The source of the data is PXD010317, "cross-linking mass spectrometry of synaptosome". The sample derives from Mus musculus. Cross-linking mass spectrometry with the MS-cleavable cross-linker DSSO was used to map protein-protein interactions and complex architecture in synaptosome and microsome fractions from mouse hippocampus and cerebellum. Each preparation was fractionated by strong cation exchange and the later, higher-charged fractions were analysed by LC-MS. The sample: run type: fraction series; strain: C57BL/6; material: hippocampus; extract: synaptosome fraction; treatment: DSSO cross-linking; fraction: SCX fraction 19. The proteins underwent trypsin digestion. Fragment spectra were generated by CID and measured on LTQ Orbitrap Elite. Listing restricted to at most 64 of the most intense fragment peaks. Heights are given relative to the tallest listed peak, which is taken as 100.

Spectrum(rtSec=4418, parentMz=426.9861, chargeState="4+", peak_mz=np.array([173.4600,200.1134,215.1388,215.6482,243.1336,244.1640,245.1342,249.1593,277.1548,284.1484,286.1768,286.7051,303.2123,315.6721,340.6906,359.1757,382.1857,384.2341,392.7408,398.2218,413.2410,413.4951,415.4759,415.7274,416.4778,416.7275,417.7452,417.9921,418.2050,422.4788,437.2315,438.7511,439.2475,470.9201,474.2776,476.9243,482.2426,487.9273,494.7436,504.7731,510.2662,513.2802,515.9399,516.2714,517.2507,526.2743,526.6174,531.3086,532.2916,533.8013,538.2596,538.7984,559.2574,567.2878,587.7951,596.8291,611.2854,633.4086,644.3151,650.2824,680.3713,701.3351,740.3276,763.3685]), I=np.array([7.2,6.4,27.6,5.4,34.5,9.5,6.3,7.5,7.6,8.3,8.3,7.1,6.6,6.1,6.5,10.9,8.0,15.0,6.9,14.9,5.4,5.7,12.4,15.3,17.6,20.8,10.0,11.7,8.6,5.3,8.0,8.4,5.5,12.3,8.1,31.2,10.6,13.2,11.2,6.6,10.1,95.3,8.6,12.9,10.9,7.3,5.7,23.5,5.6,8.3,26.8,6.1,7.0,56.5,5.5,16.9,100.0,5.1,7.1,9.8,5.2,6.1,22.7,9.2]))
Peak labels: 244.16 [y2] | 510.27 [y4] | 567.29 [y5] | 284.15 [y5(2+)] | 680.37 [y6] | 340.69 [y6(2+)] | 438.75 [y8(2+)] | 531.31 [y10(2+)] | 596.83 [y11(2+)] | 398.22 [y11(3+)] | 200.11 [b1] | 384.23 [b3] | 513.28 [b4] | 644.32 [b5] | 701.34 [b6] | 277.15 [b7(3+)] | 487.93 [b13(3+)] | 504.77 [b9-NH3(2+)] | 422.48 [precursor-H2O(4+)]
Best hit: (carb)-RIAEMGKPVLGEHPK (70%)